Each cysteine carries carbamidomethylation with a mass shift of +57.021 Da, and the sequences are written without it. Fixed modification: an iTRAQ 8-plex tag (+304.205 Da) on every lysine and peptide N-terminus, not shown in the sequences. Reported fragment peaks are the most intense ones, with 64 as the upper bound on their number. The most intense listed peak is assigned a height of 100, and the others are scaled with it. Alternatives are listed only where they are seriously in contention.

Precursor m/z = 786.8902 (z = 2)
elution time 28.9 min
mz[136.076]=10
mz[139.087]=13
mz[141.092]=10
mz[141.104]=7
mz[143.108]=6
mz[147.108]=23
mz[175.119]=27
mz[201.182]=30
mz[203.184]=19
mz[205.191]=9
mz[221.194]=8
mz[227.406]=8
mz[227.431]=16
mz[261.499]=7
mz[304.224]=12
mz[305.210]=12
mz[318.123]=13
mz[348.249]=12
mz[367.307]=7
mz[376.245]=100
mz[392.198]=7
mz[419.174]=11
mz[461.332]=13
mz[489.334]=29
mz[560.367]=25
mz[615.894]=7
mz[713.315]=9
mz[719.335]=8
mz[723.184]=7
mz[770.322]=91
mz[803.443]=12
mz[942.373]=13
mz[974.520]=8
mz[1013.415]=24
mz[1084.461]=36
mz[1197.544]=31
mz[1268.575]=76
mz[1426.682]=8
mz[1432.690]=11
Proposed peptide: ALAAGDGGGYTCR
Certainty: confident, 99%
Alternatives: nothing close
Modifications: only the fixed ones; Calculated mass: 1571.7669 Da; Mass error: -0.7 ppm; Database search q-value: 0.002; Neutral mass: 1571.766 Da; Specificity: one end was not made by the enzyme
Explained peaks: b1 at 376.245; y7 at 770.322; y11 at 1084.461; y12 at 1197.544; b2 at 489.334; y1 at 175.119; b3 at 560.367; y10 at 1013.415; a2 at 461.332; y9 at 942.373; y2-NH3 at 318.123; intact tag at 305.210; a1 at 348.249; b6 at 803.443; y3-NH3 at 419.174; imm Y at 136.076; y6 at 713.315; b9 at 974.520

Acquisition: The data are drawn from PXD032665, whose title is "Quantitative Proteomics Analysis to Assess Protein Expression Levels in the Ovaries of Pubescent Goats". Organism of origin: Capra hircus. Cleavage enzyme: trypsin. The peptides were measured on Q Exactive HF.